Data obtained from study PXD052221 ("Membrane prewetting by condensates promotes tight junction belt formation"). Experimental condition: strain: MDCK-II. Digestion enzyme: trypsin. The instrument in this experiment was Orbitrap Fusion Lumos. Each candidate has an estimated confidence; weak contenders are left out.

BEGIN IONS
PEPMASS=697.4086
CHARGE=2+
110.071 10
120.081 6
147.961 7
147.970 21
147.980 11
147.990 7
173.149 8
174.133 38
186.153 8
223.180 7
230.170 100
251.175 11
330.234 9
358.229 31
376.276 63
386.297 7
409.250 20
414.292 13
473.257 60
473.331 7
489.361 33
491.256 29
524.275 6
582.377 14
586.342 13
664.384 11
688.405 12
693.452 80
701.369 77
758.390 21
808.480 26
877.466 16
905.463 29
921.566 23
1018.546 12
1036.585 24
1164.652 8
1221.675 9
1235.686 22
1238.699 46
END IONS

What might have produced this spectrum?
(tmt)-QDLDGFIK(tmt)
Assignment confidence: 0.99
Could also be: nothing close

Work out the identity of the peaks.
ion	m/z
cleaved tag	230.170
y4	693.452
b4	701.369
y1	376.276
b2	473.257
y2	489.361
b1	358.229
b6	905.463
y5	808.480
y7	1036.585
y6	921.566
b5	758.390
a6	877.466
b3	586.342
b7	1018.546
precursor-H2O 2+	688.405
a1	330.234
imm(F)	120.081

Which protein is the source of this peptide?
Sciellin (SCEL, A0A8P0SAQ6), residues 375 to 382; it is shared, with other genes numbering 16.

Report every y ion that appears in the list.
y1, y2, y4, y5, y6 and y7.